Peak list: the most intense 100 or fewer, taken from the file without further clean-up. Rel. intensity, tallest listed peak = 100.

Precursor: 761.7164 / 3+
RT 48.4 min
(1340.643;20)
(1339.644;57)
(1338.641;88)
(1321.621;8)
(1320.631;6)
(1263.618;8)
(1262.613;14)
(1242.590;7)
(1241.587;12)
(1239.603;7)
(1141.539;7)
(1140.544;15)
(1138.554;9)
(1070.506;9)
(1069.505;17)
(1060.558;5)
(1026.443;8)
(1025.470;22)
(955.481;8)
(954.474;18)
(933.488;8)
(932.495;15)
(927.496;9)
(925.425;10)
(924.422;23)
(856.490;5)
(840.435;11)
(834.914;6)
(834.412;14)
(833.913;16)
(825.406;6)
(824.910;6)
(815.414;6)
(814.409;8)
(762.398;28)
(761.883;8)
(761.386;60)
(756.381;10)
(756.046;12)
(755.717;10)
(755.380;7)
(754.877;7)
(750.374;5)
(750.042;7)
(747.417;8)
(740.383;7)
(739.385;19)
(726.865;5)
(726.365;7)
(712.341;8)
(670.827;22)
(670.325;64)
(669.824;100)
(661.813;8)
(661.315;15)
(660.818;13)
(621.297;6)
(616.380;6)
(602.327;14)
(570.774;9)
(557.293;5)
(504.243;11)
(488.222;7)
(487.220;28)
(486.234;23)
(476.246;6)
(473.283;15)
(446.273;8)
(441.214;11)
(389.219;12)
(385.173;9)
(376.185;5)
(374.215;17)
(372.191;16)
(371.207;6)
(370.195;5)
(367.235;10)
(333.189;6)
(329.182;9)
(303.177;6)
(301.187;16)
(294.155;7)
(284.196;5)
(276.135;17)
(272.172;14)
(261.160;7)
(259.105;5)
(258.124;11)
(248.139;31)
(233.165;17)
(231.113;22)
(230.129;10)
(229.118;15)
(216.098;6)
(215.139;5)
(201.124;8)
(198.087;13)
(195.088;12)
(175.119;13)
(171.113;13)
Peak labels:
y1: 175.119
y2: 303.177
y3: 374.215
y4: 473.283
y5: 602.327
y6: 739.385
y6(2+): 370.195
y7: 840.435
y8: 954.474
y9: 1069.505
y10: 1140.544
y10(2+): 570.774
y11: 1241.587
y11(2+): 621.297
y12: 1338.641
y12(2+): 669.824
y13(2+): 726.365
y14(2+): 754.877
y16(2+): 833.913
b2: 276.135
b3: 389.219
b4: 504.243
y12-H2O: 1320.631
y12-NH3: 1321.621
y12-H2O(2+): 660.818
y12-NH3(2+): 661.315
y16-H2O(2+): 824.910
b2-H2O: 258.124
b2-NH3: 259.105
b3-H2O: 371.207
b3-NH3: 372.191
b4-H2O: 486.234
b4-NH3: 487.220
b8-H2O: 814.409
b9-H2O: 927.496
a2: 248.139
internal IG: 171.113
internal NT-H2O: 198.087
internal LD-CO: 201.124
internal NT: 216.098
internal LD: 229.118
internal IGTG: 329.182
internal FLD: 376.185
internal PTAD: 385.173
b4-NH3 isotope: 488.222
y12-NH3(2+) isotope: 661.813
y12(2+) isotope: 670.325
y12(2+) 2nd isotope: 670.827
y13(2+) isotope: 726.865
y6 isotope: 740.383
y14(2+) isotope: 755.380
b8-H2O isotope: 815.414
y16-H2O(2+) isotope: 825.406
y16(2+) isotope: 834.412
y16(2+) 2nd isotope: 834.914
y8 isotope: 955.481
y9 isotope: 1070.506
y10 isotope: 1141.539
y11 isotope: 1242.590
y12 isotope: 1339.644
y12 2nd isotope: 1340.643
Proposed sequence: QFLDIGTGLPTADNTHEVAQR (confidence 99%)
Mods: none
Molecular formula: C98H155N29O34
Explained intensity: 68%
Bonds covered: 18 of 20
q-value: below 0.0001
Probable co-eluting peptide: FLSDQGQMAVLTGR, 2+, precursor 761.89. Ions: b2 261.160, y3 333.189, y4 446.273, y6 616.380, y7 747.417, y9 932.495, y10 1060.558, y12 1262.613

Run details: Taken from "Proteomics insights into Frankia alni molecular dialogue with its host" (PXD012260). The sample under study is from Frankia alni ACN14a. Conditions of this sample: strain: ACN14a. The digesting enzyme was trypsin. These spectra were measured on Q Exactive.